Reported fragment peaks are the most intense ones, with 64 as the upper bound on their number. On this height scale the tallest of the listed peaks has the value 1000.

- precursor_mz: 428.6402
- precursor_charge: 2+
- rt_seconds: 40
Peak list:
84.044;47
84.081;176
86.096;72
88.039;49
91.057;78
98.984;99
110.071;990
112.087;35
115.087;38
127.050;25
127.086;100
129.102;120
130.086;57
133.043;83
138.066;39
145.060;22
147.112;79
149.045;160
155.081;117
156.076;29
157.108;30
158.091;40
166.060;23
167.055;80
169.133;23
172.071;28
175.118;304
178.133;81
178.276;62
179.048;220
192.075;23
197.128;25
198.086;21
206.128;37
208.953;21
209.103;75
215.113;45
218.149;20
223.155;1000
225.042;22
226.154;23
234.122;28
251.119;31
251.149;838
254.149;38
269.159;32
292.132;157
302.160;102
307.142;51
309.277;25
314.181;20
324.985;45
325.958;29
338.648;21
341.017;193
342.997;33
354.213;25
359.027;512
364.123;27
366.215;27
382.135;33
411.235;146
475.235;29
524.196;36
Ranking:
#1 DGC[Carbamidomethyl]GC[Carbamidomethyl]C[Carbamidomethyl]K: 35%
Observed mass: 855.266 Da
Fragment assignments: 147.112 -> y1; 307.142 -> y2; 524.196 -> y4; 129.102 -> y1-H2O; 130.086 -> y1-NH3; 88.039 -> a1; 145.060 -> a2; 84.081 -> immonium K-NH3; 133.043 -> immonium C(cam)

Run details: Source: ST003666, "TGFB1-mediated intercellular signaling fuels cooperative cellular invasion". The analysed material came from Homo sapiens. The study asks how leader and follower cell subpopulations, isolated from a collectively invading cancer cell population by image-guided selection (SaGA), communicate during cooperative invasion. Conditioned media from the two subpopulations were compared by label-free proteomics to define differences in their secreted proteins. Digestion: trypsin. Peptides were fragmented with HCD and the spectra were recorded on Thermo Orbitrap Fusion Lumos Tribrid.